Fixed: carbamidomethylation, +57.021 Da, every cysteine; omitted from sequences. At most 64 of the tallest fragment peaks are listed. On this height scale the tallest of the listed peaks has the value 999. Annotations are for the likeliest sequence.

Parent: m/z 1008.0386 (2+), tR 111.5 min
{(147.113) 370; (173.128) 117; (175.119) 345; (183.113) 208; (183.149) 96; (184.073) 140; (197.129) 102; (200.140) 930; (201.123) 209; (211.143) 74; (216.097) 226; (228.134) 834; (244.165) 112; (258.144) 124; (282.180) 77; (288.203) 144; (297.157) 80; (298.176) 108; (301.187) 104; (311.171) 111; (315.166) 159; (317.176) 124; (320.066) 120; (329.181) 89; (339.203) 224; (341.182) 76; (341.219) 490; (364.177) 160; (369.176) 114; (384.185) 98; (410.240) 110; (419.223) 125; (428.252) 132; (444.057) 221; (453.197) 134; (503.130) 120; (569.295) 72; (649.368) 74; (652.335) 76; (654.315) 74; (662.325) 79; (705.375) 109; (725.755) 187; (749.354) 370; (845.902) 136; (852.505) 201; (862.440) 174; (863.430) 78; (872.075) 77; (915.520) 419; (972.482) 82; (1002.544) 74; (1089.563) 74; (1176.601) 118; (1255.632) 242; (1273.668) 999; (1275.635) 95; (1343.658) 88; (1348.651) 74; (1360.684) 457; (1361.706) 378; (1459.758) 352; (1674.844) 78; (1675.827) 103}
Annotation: 147.113 is y1 +K; 705.375 is y6; 915.520 is y8 +PL; 1002.544 is y9 +S; 1089.563 is y10 +S; 1176.601 is y11 +S; 1273.668 is y12 +P; 1360.684 is y13 +S; 1459.758 is y14 +V; 1674.844 is y16 +SQ; 228.134 is b2 +NI; 341.219 is b3 +L; 428.252 is b4 +S; 1255.632 is y12-H2O; 1343.658 is y13-NH3; 410.240 is b4-H2O; 200.140 is a2; 173.128 is internal LS-CO; 183.113 is internal LS-H2O; 183.149 is internal PL-CO; 201.123 is internal LS; 211.143 is internal PL; 216.097 is internal SQ; 297.157 is internal SQV-H2O; 298.176 is internal SPL; 311.171 is internal LSQ-H2O; 315.166 is internal SQV; 329.181 is internal LSQ; 339.203 is internal PLQ; 569.295 is internal PLQTE
Matches:
  NILSQVSPSSSPLQTETVK (prob. 0.99)
Chemical formula: C86H147N23O32 | Bond coverage: 12 of 18 | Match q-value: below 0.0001 | From protein: Programmed cell death protein 4 (G4M0A0) | Residues: 273-291 | Organism: Schistosoma mansoni

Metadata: The biological source of the sample is Schistosoma mansoni. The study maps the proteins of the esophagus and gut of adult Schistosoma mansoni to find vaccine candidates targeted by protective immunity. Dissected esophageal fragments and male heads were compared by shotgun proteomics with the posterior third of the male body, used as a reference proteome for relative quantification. Sample details: material: male head; time: adult, 45 days after mouse infection; sex: male. The peptides come from proteins digested with trypsin.